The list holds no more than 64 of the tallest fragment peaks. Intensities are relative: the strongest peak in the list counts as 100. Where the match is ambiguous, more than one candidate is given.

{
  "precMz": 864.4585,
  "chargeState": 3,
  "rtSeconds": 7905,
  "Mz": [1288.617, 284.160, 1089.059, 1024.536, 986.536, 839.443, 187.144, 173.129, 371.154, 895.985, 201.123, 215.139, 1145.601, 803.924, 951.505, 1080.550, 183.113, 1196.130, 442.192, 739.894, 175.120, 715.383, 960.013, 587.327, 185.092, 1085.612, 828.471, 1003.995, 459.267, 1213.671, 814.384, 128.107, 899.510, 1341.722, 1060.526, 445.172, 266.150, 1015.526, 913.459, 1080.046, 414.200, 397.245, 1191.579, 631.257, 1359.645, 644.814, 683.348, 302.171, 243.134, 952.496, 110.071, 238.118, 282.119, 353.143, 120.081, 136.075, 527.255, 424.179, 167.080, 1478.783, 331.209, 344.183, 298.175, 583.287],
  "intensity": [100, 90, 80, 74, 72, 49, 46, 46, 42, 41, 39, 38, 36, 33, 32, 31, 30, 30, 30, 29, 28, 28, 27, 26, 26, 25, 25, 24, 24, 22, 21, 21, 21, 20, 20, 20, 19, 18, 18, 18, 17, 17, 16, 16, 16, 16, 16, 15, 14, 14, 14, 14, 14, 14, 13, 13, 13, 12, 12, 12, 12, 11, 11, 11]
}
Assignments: 175.12 -> y1+; 331.21 -> y3+; 459.27 -> y5+; 587.33 -> y6+; 715.38 -> y7+; 828.47 -> y8+; 899.51 -> y9+; 986.54 -> y10+; 1085.61 -> y11+; 1213.67 -> y12+; 1341.72 -> y13+; 1478.78 -> y14+; 739.89 -> y14++; 803.92 -> y16++; 839.44 -> y17++; 895.99 -> y18++; 960.01 -> y19++; 1024.54 -> y20++; 1089.06 -> y21++; 1145.60 -> y22++; 1196.13 -> y23++; 201.12 -> b2+; 302.17 -> b3+; 951.51 -> y19-NH3++; 1015.53 -> y20-H2O++; 1080.05 -> y21-H2O++; 1080.55 -> y21-NH3++; 183.11 -> b2-H2O+; 284.16 -> b3-H2O+; 397.25 -> b4-H2O+; 173.13 -> a2+; 187.14 -> int. TL-CO; 215.14 -> int. TL; 243.13 -> int. LE; 344.18 -> int. TLE; 110.07 -> imm H
Rank 1: VTTLEEQLAGAHQQVSALQQGAGVR - confident, 99%
Modifications: none
Elemental formula: C109H183N35O38
Monoisotopic mass: 2590.3463 Da
Precursor error: +2.8 ppm
Cleavages seen: 20 of 24
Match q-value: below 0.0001
Precursor neutral mass: 2590.354 Da

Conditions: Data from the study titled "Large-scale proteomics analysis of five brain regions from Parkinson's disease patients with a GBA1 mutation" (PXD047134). Species sampled: Homo sapiens. Recorded for this sample: material: brain tissue; clinical group: idiopathic Parkinson's disease. Enzymatic digestion was performed using trypsin. Spectra were recorded on Q Exactive HF using HCD fragmentation.